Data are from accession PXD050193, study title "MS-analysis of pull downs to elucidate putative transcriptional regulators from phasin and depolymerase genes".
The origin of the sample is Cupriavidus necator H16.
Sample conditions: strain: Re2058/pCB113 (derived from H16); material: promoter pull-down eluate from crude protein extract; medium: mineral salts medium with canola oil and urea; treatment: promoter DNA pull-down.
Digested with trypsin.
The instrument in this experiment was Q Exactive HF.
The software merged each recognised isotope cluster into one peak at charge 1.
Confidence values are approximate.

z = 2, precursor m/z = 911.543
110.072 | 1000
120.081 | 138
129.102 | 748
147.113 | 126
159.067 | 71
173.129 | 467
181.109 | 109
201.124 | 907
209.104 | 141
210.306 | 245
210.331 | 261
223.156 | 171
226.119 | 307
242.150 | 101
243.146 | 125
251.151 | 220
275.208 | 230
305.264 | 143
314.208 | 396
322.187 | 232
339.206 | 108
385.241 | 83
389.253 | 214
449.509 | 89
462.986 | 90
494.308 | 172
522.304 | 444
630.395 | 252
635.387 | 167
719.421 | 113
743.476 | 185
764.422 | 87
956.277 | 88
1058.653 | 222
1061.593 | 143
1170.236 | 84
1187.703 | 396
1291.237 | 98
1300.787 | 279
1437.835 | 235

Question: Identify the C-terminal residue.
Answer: That is lysine (K).

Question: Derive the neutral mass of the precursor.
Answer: 1821.071 Da, from (m/z − 1.00728) × 2.

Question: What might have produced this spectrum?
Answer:
1) TVLAHLETTIIGALNKK (prob. 99%)

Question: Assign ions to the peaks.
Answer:
m/z 110.07: H immonium
m/z 201.12: b2
m/z 129.10: y1-H2O
m/z 173.13: a2
m/z 522.30: b5
m/z 314.21: b3
m/z 1187.70: y11
m/z 1300.79: y12
m/z 630.40: y6
m/z 1437.84: y13
m/z 322.19: int. LAH
m/z 275.21: y2
m/z 1058.65: y10
m/z 251.15: int. HL
m/z 389.25: y3
m/z 743.48: y7
m/z 494.31: a5
m/z 223.16: int. HL-CO
m/z 635.39: b6
m/z 1061.59: b10-H2O
m/z 209.10: int. AH
m/z 147.11: y1
m/z 243.15: int. NK
m/z 719.42: y13 2+
m/z 181.11: int. AH-CO
m/z 242.15: int. IGA
m/z 764.42: b7
m/z 385.24: b4

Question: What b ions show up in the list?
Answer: b2, b3, b4, b5, b6 and b7.

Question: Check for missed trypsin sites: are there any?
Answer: Total missed: 1 (after K16).

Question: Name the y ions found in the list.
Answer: y1, y2, y3, y6, y7, y10, y11, y12 and y13.

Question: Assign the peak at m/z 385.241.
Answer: Peak m/z 385.241 -> b4: the first 4 residues (TVLA), charge 1+.